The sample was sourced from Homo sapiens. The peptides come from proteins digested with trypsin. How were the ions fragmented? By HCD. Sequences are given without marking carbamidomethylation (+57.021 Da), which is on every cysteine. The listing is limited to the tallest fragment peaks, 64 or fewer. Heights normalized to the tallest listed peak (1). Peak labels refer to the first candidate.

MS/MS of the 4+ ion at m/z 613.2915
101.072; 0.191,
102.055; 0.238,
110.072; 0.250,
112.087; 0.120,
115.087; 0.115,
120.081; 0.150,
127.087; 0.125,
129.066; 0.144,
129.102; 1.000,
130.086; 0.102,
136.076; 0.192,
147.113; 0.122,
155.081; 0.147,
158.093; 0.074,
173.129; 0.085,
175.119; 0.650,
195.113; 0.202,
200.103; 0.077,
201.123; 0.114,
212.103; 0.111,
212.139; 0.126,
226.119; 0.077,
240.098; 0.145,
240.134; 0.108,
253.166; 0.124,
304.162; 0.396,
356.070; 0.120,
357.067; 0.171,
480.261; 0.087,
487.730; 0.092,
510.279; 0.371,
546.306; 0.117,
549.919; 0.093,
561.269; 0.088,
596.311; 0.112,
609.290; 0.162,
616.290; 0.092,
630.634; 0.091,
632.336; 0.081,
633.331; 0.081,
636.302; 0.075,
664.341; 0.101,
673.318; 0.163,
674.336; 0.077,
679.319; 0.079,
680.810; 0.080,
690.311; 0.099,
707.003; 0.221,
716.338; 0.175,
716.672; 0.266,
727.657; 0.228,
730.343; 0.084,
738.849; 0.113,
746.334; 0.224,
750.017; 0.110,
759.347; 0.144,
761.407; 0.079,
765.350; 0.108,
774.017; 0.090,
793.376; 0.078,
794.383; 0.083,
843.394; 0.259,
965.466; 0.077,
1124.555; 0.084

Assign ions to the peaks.
ion	m/z
immonium Q	101.072
immonium E	102.055
immonium R-NH3	112.087
immonium F	120.081
b2-NH3++	127.087
y1-NH3	158.093
y1	175.119
b2-NH3	253.166
y2	304.162
b7++	480.261
y7++	487.730
b4	546.306
y12+++	549.919
y4	561.269
y9++	616.290
b14+++	630.634
b15+++	673.318
b10++	674.336
y10++	680.810
y5	690.311
b16+++	716.338
b16+++ iso1	716.672
y16+++	727.657
b11-NH3++	730.343
b11++	738.849
y11++	746.334
b17+++	759.347

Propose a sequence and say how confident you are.
1. LRFEQERMEQERQEQEER: 99%